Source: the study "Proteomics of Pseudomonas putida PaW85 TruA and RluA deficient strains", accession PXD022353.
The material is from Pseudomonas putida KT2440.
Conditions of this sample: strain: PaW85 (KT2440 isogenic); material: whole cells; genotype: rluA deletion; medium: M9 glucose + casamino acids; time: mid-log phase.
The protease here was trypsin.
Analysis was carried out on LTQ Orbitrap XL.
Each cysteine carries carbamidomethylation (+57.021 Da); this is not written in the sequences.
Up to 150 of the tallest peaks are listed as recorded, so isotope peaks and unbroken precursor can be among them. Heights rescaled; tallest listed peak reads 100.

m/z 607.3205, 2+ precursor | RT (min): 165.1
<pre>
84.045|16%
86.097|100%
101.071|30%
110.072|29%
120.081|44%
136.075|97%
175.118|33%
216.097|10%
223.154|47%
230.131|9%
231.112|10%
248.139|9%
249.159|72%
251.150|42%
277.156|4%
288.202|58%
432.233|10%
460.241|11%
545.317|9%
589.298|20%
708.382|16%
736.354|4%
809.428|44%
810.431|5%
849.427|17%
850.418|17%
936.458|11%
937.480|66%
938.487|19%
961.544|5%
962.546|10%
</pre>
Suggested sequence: YLQTYLAWR (prob. 0.99)
Modifications: none
Calculated monoisotopic mass: 1212.6291 Da
Precursor error: -2.2 ppm
Matched intensity: 61%
Source protein: Poly(3-hydroxyalkanoate) polymerase 1 (phaA, Q88D25)
Order not shown by the fragments: Y1-L2, A7-W8
Explained peaks:
ion	m/z
L/I immonium	86.097
Y immonium	136.075
a2	249.159
y7	937.480
y6	809.428
y1	175.118
Q immonium	101.071
y7 iso1	938.487
Q-17 immonium	84.045
y5	708.382
y7-18^2	460.241
y3	432.233
y4	545.317
y6 iso1	810.431
b2	277.156